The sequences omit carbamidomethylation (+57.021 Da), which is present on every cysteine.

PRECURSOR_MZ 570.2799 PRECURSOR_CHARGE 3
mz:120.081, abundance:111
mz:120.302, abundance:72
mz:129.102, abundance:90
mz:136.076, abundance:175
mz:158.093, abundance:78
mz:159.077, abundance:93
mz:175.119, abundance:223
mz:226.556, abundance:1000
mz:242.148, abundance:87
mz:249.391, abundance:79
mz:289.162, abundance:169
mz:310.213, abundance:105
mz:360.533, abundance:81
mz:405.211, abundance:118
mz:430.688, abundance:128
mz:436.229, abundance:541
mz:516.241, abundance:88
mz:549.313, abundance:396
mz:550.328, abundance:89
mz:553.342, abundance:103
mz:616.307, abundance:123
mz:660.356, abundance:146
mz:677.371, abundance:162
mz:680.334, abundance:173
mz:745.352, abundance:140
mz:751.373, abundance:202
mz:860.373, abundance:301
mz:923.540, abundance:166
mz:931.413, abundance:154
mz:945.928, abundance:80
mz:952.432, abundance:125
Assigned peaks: 120.08 is imm(F), 158.09 is b3^2, 159.08 is b2, 175.12 is y1, 242.15 is int. QI, 289.16 is y3, 430.69 is b8^2, 436.23 is y4, 549.31 is y5, 616.31 is b6, 660.36 is y6-17, 677.37 is y6, 745.35 is b7, 860.37 is b8, 931.41 is b9
Interpretation: TGRETAEDATQIFGGR
ID confidence: 99%
Modified residues: none; Chemical formula: C70H113N23O27; Theoretical neutral mass: 1707.8176 Da; Error: +0.1 ppm; Intensity explained: 51%; Backbone bonds with an ion: 11 of 15; Neutral mass: 1707.818 Da; Residues whose order the peaks leave open: T1-G2, E4-A6

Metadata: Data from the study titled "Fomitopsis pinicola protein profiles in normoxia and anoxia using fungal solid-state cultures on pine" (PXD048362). Sample organism: Fomitopsis pinicola. Enzyme used for proteolysis: trypsin. Spectra from Orbitrap Exploris 480.